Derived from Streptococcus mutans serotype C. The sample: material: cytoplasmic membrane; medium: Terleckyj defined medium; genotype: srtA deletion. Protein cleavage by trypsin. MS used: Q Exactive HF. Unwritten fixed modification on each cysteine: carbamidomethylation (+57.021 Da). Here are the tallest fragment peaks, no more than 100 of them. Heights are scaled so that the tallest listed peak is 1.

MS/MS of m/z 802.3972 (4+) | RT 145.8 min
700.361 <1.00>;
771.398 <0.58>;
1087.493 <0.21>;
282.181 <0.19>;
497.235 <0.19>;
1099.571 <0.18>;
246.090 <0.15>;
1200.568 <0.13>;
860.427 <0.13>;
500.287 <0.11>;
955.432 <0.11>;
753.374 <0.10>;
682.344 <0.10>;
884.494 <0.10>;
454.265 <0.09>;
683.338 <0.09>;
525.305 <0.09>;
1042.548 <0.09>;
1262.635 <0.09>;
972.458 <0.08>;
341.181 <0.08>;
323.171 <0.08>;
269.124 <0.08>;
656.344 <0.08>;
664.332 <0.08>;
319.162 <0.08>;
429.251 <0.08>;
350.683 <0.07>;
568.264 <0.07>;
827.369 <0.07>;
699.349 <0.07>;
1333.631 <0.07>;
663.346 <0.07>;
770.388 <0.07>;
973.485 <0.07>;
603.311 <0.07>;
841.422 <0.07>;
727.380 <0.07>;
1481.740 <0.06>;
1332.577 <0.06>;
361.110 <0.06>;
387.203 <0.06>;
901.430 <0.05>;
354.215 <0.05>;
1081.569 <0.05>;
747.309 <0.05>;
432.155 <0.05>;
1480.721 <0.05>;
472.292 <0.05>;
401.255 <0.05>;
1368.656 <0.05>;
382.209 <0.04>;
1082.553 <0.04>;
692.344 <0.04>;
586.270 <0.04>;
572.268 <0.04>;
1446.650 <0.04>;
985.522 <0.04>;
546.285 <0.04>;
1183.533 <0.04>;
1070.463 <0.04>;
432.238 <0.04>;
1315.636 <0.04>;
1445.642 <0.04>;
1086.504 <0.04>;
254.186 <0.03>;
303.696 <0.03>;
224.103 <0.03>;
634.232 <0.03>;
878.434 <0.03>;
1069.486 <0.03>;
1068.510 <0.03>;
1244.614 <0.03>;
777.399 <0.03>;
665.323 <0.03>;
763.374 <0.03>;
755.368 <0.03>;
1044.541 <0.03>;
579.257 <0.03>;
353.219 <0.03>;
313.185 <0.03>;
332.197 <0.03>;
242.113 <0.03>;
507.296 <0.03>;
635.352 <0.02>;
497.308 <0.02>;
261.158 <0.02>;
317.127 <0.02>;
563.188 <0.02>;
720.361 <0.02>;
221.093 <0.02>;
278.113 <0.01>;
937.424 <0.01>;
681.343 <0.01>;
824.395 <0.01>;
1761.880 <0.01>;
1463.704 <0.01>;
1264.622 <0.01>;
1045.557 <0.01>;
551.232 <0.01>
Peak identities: 319.162 is y3; 432.238 is y4; 546.285 is y5; 603.311 is y6; 700.361 is y7; 350.683 is y7++; 771.398 is y8; 884.494 is y9; 985.522 is y10; 1042.548 is y11; 1099.571 is y12; 1262.635 is y13; 1480.721 is y15; 246.090 is b2; 586.270 is b6; 699.349 is b7; 770.388 is b8; 901.430 is b9; 972.458 is b10; 1086.504 is b11; 1332.577 is b13; 1445.642 is b14; 682.344 is y7-H2O; 683.338 is y7-NH3; 1081.569 is y12-H2O; 1082.553 is y12-NH3; 1244.614 is y13-H2O; 1463.704 is y15-NH3; 568.264 is b6-H2O; 681.343 is b7-H2O; 753.374 is b8-NH3; 955.432 is b10-NH3; 1068.510 is b11-H2O; 1069.486 is b11-NH3; 221.093 is internal YG; 224.103 is internal PGS-H2O; 242.113 is internal PGS; 261.158 is internal IF; 269.124 is internal PGN; 278.113 is internal YGG; 282.181 is internal IPA; 317.127 is internal MAN; 332.197 is internal AIF; 341.181 is internal PGSV; 382.209 is internal PGNL; 387.203 is internal IAMA; 429.251 is internal PAIF; 432.155 is internal ANMD; 454.265 is internal PGSVI; 497.235 is internal PGNLD; 500.287 is internal PAIFA; 525.305 is internal PGSVIA; 663.346 is internal PAIFAY; 1446.650 is b14 isotope
Ranked matches:
1) NMPGSVIAMANMDIPAIFAYGGTIAPGNLDGK: very strong
Mods: none
Formula: C141H224N36O43S3
Precursor mass error: -0.4 ppm
Matched intensity: 70%
Neutral mass: 3205.560 Da